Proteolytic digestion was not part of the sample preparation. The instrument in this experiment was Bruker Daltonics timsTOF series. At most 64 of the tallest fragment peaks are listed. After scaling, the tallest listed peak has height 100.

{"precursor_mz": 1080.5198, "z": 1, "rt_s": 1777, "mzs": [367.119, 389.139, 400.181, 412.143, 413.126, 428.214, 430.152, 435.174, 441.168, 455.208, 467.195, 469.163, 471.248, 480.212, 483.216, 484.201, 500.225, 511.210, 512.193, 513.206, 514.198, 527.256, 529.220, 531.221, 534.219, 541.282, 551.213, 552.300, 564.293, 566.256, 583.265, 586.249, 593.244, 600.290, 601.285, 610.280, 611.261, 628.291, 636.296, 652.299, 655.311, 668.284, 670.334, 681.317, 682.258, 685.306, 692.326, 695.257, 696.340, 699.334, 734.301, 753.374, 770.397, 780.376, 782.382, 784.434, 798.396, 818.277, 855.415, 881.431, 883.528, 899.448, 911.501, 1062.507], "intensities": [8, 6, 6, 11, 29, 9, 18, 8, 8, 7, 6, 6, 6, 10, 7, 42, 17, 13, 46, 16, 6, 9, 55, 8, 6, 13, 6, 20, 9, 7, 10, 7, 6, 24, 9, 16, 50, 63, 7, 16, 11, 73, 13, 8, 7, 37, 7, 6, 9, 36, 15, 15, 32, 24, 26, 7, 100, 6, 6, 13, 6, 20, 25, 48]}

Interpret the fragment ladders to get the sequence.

Charge 1+ and m/z 1080.5198 put the neutral mass of the precursor at 1079.513 Da.

b-ion ladder, read starting at the N-terminus, from a single proton (1.007):
b ion 430.152: +429.145 = a stretch that the mass alone does not identify
b ion 529.220: +99.068 = V
b ion 628.291: +99.071 = V
b ion 685.306: +57.015 = G
b ion 798.396: +113.090 = L/I
b ion 899.448: +101.052 = T
Last b ion to whole peptide (MH+, less water): 163.06 = Y

Reading, N- to C-terminus: {429.145}VVGLTY (unresolved stretches are given as masses). L = Leu or Ile.

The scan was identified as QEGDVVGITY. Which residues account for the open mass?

QEGD weighs 429.150, for the gap of 429.145.
Whole peptide: calculated 1079.514 Da, measured 1079.513.

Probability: 0.99
Fragment assignments: 430.152 b4 | 511.210 b5-H2O | 512.193 b5-NH3 | 529.220 b5 | 552.300 y5 | 600.290 a6 | 601.285 a6 13C | 610.280 b6-H2O | 611.261 b6-NH3 | 628.291 b6 | 668.284 b7-NH3 | 685.306 b7 | 770.397 a8 | 780.376 b8-H2O | 798.396 b8 | 881.431 b9-H2O | 899.448 b9 | 1062.507 p-H2O